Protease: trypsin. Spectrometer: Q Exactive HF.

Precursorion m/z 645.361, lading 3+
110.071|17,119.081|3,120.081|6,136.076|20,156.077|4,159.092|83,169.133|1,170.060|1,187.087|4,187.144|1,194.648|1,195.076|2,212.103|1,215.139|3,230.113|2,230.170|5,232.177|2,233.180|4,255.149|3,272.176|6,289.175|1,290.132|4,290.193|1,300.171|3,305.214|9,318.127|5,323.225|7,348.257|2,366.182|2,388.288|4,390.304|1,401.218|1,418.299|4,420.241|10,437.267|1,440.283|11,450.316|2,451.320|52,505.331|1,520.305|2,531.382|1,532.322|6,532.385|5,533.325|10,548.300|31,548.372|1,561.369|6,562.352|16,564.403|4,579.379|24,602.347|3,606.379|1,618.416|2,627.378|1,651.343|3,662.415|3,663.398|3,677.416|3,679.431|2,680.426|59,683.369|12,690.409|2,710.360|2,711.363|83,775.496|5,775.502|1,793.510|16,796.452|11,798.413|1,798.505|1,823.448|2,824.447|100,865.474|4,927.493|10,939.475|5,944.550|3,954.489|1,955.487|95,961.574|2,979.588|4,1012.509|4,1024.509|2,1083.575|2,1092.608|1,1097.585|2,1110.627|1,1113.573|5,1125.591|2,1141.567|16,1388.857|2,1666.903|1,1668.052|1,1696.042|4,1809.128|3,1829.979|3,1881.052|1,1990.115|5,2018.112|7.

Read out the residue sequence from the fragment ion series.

The precursor at m/z 645.361, charge 3+, has a neutral mass of 1933.061 Da.

The y-ion series, read from the C-terminus, with a start of 19.018 (water plus a proton):
y1 451.320: +432.302 = K(+304.21)
y2 579.379: +128.059 = Q
y3 680.426: +101.047 = T
y4 793.510: +113.084 = L/I
y5 979.588: +186.078 = W
y6 1110.627: +131.039 = M
Intact peptide (MH+) less the final y ion: 823.44 = a gap of unknown composition

Starting from a proton (1.007), the b series reads from the N-terminus:
b1 420.241: +419.234 = D with the terminal +304.21
b2 548.300: +128.059 = Q
b3 711.363: +163.063 = Y
b4 824.447: +113.084 = L/I
b5 955.487: +131.040 = M
b6 1141.567: +186.080 = W

For the matched peptide, (+304.21)-DQYLMWLTQK(+304.21), the calculated mass is 1933.063 Da. The steps do not tell L from I, so the letters chosen there are not shown by the ladders.

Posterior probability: 99%
Assigned peaks:
- y1, 451.320
- y2, 579.379
- y2++, 290.193
- y3, 680.426
- y4, 793.510
- y5, 979.588
- y6, 1110.627
- b1, 420.241
- b2, 548.300
- b3, 711.363
- b4, 824.447
- b5, 955.487
- b6, 1141.567
- y2-H2O, 561.369
- y2-NH3, 562.352
- y3-H2O, 662.415
- y3-NH3, 663.398
- y4-H2O, 775.502
- y5-H2O, 961.574
- a2, 520.305
- a3, 683.369
- a4, 796.452
- a5, 927.493
- a6, 1113.573
- LT-CO internal, 187.144
- TQ-H2O internal, 212.103
- LT internal, 215.139
- TQ internal, 230.113
- WL-CO internal, 272.176
- MW-CO internal, 290.132
- WL internal, 300.171
- MW internal, 318.127
- WLT internal, 401.218
- Imm-Y, 136.076
- Imm-W, 159.092
- cleaved tag, 305.214